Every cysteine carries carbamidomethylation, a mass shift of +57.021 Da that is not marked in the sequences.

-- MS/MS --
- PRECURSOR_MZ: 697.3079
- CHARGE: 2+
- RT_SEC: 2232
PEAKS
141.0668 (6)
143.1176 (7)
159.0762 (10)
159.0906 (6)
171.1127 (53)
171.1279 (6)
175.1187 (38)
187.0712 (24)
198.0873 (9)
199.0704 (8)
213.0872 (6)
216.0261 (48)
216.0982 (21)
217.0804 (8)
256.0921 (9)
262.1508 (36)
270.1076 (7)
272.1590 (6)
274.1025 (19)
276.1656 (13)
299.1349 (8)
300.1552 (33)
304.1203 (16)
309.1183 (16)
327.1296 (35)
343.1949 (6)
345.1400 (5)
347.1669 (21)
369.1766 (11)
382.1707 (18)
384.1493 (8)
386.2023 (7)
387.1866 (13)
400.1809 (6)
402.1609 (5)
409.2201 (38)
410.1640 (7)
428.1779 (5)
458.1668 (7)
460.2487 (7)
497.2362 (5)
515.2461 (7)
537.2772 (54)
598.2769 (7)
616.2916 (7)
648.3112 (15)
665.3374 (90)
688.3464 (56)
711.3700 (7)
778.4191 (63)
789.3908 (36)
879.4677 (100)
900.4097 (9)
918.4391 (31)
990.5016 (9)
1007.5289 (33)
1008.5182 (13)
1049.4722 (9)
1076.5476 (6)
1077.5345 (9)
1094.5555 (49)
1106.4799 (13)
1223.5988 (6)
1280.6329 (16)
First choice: EGTGMETPMIGDR [near certain]
PTMs: none; Elemental formula: C55H92N16O22S2; Monoisotopic mass: 1392.6014 Da; Error: -0.1 ppm; Matched intensity: 25%; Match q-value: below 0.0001; Source protein: peptidylprolyl isomerase (FKBP4, F1MU79); Taxon: Bos taurus; Measured neutral mass: 1392.601 Da; Residues whose order the peaks leave open: E1-G2, T3-G4, P8-M9, G11-D12
Fragment matches:
ion	m/z
a2	159.0762
y1	175.1187
b2	187.0712
GTG-18 internal	198.0873
GTG internal	216.0982
b3-18	270.1076
b4-18	327.1296
b4	345.1400
y3	347.1669
b5-18	458.1668
y4	460.2487
y6	688.3464
y7	789.3908
y8	918.4391
y9	1049.4722

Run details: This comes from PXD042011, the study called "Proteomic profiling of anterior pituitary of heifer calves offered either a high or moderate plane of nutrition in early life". organism=Bos taurus. Sample conditions: material: anterior pituitary; time: 21 weeks of age. Proteolysis was carried out with trypsin. Instrument = Q Exactive HF; fragmentation = HCD.